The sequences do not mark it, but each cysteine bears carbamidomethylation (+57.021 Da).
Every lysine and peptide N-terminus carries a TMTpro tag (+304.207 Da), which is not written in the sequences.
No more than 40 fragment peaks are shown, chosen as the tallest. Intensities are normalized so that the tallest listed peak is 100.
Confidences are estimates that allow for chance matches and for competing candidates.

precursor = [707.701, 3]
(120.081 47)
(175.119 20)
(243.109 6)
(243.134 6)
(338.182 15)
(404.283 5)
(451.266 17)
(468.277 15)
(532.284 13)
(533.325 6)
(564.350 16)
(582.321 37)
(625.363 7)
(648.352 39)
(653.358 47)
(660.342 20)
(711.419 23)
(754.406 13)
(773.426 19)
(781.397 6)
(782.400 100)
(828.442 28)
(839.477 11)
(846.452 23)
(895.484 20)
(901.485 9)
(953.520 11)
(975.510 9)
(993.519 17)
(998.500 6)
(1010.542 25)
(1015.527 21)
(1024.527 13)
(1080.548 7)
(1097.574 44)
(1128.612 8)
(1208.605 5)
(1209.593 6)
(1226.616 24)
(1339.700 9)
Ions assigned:
175.119 → y1 +R
338.182 → y2 +Y
451.266 → y3 +L
564.350 → y4 +L
711.419 → y5 +F
839.477 → y6 +Q
953.520 → y7 +N
1010.542 → y8 +G
1097.574 → y9 +S
1226.616 → y10 +E
1339.700 → y11 +L
468.277 → b1 +Y
582.321 → b2 +N
653.358 → b3 +A
782.400 → b4 +E
895.484 → b5 +L
1024.527 → b6 +E
993.519 → y8-NH3
1080.548 → y9-NH3
1208.605 → y10-H2O
1209.593 → y10-NH3
625.363 → a3
754.406 → a4
243.109 → internal NQ
243.134 → internal EL
120.081 → F immonium
Best match: YNAELESGNQFLLYR (0.99)
Elemental formula: C90[13C]7H146N22[15N]2O29 | Calculated monoisotopic mass: 2120.0863 Da | Share of listed intensity explained: 73% | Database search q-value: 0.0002 | Neutral mass: 2120.081 Da

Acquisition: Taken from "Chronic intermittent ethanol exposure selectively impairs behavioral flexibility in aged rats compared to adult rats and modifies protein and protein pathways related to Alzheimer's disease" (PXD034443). The sample comes from Rattus norvegicus. The sample: material: hippocampus; time: aged (70 weeks old at start); tmt mix: ethanol gavage and water gavage rats; fraction: 24. The protease here was trypsin. Data were collected on Q Exactive HF.